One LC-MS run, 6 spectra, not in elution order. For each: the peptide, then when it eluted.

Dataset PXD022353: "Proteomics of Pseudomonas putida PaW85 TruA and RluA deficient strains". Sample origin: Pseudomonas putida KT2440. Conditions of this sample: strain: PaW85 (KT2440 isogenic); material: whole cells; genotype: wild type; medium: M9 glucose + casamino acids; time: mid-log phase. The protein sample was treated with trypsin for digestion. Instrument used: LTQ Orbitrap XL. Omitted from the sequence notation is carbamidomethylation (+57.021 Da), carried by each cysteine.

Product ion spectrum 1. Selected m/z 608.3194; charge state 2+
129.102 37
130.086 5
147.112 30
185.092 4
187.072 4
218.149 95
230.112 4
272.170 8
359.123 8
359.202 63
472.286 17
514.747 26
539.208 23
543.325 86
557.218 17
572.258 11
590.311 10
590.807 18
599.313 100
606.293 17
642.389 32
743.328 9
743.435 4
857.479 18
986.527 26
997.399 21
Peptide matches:
1. QTENTVAISPR: 99%
Annotation: 185.092: int SP, 230.112: b2, 272.170: y2, 359.202: y3, 472.286: y4, 543.325: y5, 557.218: b5-NH3, 599.313: p-H2O++, 642.389: y6, 743.435: y7, 857.479: y8, 986.527: y9
tR = 57.7 min

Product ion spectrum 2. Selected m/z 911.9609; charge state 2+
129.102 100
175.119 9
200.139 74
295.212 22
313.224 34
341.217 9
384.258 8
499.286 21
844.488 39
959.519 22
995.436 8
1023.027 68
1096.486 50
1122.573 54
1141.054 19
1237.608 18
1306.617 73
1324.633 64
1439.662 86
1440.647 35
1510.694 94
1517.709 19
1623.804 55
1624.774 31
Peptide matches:
1. AKLADSDYDAAAETIIR: 99%
Annotation: 175.119: y1, 200.139: b2, 295.212: b3-H2O, 313.224: b3, 384.258: b4, 499.286: b5, 844.488: y8, 959.519: y9, 1122.573: y10, 1237.608: y11, 1306.617: y12-H2O, 1324.633: y12, 1439.662: y13, 1510.694: y14, 1517.709: b15-H2O, 1623.804: y15
tR = 132.3 min

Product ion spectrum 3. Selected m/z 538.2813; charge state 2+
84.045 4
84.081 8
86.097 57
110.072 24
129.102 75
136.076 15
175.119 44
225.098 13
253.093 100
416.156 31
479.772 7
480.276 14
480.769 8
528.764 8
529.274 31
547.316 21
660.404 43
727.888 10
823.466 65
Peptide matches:
1. DHYLTAVTR: 99%
Annotation: 86.097: imm L/I, 110.072: imm H, 136.076: imm Y, 175.119: y1, 225.098: a2, 253.093: b2, 416.156: b3, 480.769: y8++, 529.274: p-H2O++, 547.316: y5, 660.404: y6, 823.466: y7
tR = 68.9 min

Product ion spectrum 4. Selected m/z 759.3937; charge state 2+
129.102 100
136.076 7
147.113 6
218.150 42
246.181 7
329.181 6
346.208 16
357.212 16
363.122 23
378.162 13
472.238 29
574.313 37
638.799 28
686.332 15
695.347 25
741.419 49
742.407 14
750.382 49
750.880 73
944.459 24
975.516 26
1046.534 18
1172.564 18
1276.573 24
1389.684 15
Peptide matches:
1. KLDDASKADLDQAK: 95%
Annotation: 129.102: y1-H2O, 147.113: y1, 218.150: y2, 329.181: y3-NH3, 346.208: y3, 357.212: b3, 472.238: b4, 574.313: y5, 638.799: y12++, 686.332: b13++, 695.347: y13++, 750.382: p-H2O++, 750.880: p-NH3++, 944.459: b9, 975.516: y9, 1046.534: y10, 1172.564: b11, 1389.684: y13
tR = 45.3 min

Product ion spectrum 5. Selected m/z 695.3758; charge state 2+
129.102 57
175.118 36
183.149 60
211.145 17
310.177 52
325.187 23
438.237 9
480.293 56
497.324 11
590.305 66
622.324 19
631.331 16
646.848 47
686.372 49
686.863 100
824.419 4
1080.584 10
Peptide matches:
1. PLNNEQKKQYK: 99%
Annotation: 129.102: y1-H2O, 183.149: a2, 211.145: b2, 310.177: y2, 325.187: b3, 438.237: y3, 590.305: y9++, 622.324: b10++, 646.848: y10++, 686.372: p-H2O++, 686.863: p-NH3++, 824.419: b7, 1080.584: b9
tR = 26.3 min

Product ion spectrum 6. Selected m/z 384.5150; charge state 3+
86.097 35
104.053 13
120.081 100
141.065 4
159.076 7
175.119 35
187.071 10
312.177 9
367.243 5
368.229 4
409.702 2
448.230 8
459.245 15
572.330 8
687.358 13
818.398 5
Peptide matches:
1. FGEMDIFHR: 99%
Annotation: 86.097: imm L/I, 104.053: imm M, 120.081: imm F, 159.076: int GE-CO, 175.119: y1, 187.071: int GE, 312.177: y2, 409.702: y6++, 459.245: y3, 572.330: y4, 687.358: y5, 818.398: y6
tR = 143.3 min